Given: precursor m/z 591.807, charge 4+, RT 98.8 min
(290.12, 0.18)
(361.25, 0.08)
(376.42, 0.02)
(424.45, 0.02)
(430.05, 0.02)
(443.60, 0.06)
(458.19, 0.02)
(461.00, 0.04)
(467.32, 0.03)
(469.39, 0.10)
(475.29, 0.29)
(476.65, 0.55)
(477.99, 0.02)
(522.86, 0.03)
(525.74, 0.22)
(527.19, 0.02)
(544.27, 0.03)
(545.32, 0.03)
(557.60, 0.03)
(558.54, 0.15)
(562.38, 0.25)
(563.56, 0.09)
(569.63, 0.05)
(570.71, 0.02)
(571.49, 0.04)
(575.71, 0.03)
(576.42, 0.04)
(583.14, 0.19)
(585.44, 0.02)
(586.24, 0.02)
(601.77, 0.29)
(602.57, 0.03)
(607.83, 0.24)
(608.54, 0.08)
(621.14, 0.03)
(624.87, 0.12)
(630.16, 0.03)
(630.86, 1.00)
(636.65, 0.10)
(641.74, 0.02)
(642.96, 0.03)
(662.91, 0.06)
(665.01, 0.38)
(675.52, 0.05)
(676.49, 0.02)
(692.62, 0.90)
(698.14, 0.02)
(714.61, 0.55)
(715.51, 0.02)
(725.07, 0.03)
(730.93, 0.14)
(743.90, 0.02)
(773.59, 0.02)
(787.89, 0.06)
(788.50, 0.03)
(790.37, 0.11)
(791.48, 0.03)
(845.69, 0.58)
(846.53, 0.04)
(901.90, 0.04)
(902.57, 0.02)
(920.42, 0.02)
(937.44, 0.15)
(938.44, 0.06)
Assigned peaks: 290.12: y2 | 361.25: y3 | 469.39: y8(2+) | 475.29: y4 | 558.54: b10(2+) | 562.38: y5 | 563.56: y5 isotope | 607.83: b11(2+) | 636.65: b12(2+) | 665.01: b13(2+) | 675.52: y6 | 676.49: y6 isotope | 714.61: b14(2+) | 790.37: y7 | 791.48: y7 isotope | 845.69: b16(2+) | 937.44: y8 | 938.44: y8 isotope
ID: [+229.1629]-RGTGGVDTAAVGGVFDISNADR - 99%
Modifications: a TMT 6/10/11-plex tag on the N-terminus
Formula: C96[13C]4H163N30[15N]O35
Bonds covered: 11 of 21
Source protein: creatine kinase (CKB, A0A671XBF3)
Location: 326-347
Taxon: Sparus aurata

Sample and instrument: Organism: Sparus aurata. Proteins were proteolysed with trypsin. Fragmentation method: CID. The fragment scans are low resolution (about ±0.5 m/z).